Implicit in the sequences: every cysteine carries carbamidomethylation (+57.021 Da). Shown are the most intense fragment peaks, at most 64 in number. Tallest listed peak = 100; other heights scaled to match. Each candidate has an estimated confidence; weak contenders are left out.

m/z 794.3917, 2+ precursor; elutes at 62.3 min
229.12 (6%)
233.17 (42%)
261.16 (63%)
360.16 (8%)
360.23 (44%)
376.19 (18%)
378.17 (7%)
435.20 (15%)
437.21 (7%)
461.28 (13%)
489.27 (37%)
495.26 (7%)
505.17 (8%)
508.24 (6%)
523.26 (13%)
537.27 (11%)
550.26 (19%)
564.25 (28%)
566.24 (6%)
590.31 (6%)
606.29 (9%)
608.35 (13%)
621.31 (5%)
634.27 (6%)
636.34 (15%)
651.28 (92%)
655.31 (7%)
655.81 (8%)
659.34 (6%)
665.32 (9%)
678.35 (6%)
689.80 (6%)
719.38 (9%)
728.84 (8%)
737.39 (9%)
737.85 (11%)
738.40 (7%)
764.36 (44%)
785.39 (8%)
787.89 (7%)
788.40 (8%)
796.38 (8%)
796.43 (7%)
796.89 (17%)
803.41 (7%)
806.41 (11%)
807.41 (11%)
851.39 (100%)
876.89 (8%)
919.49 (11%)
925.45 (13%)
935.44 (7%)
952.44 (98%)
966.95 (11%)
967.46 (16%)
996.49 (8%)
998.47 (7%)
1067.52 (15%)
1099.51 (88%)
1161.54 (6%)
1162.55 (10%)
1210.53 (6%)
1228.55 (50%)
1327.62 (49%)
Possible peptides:
1) IFVEFTSISECQK (low)
2) IFVEFTSLSECQK (low)
The sequence fits with Ile and with Leu.
Interpreted peaks (first sequence):
229.12 (6%) = internal VE
233.17 (42%) = a2
261.16 (63%) = b2
360.16 (8%) = ?
360.23 (44%) = b3
376.19 (18%) = internal FVE
378.17 (7%) = ?
435.20 (15%) = y3
437.21 (7%) = ?
461.28 (13%) = a4
489.27 (37%) = b4
495.26 (7%) = ?
505.17 (8%) = internal SECQ
508.24 (6%) = ?
523.26 (13%) = internal FVEF
537.27 (11%) = ?
550.26 (19%) = y9^2+
564.25 (28%) = y4
566.24 (6%) = ?
590.31 (6%) = ?
606.29 (9%) = ?
608.35 (13%) = a5
621.31 (5%) = ?
634.27 (6%) = ?
636.34 (15%) = b5
651.28 (92%) = y5
655.31 (7%) = y11-18^2+
655.81 (8%) = y11-18^2+ iso1
659.34 (6%) = ?
665.32 (9%) = ?
678.35 (6%) = ?
689.80 (6%) = ?
719.38 (9%) = b6-18
728.84 (8%) = y12-18^2+
737.39 (9%) = b6
737.85 (11%) = y12^2+
738.40 (7%) = ?
764.36 (44%) = y6
785.39 (8%) = p-18^2+
787.89 (7%) = ?
788.40 (8%) = ?
796.38 (8%) = ?
796.43 (7%) = ?
796.89 (17%) = ?
803.41 (7%) = ?
806.41 (11%) = b7-18
807.41 (11%) = b7-18 iso1
851.39 (100%) = y7
876.89 (8%) = ?
919.49 (11%) = b8-18
925.45 (13%) = ?
935.44 (7%) = ?
952.44 (98%) = y8
966.95 (11%) = ?
967.46 (16%) = ?
996.49 (8%) = ?
998.47 (7%) = ?
1067.52 (15%) = ?
1099.51 (88%) = y9
1161.54 (6%) = ?
1162.55 (10%) = ?
1210.53 (6%) = y10-18
1228.55 (50%) = y10
1327.62 (49%) = y11

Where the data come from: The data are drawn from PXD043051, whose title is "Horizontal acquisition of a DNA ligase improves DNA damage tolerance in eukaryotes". Taxon: Adineta vaga. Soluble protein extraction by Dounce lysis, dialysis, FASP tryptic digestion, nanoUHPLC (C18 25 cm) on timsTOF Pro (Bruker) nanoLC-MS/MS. The sample: material: whole animal soluble protein extract. Enzyme used for proteolysis: trypsin. Data acquired on timsTOF Pro.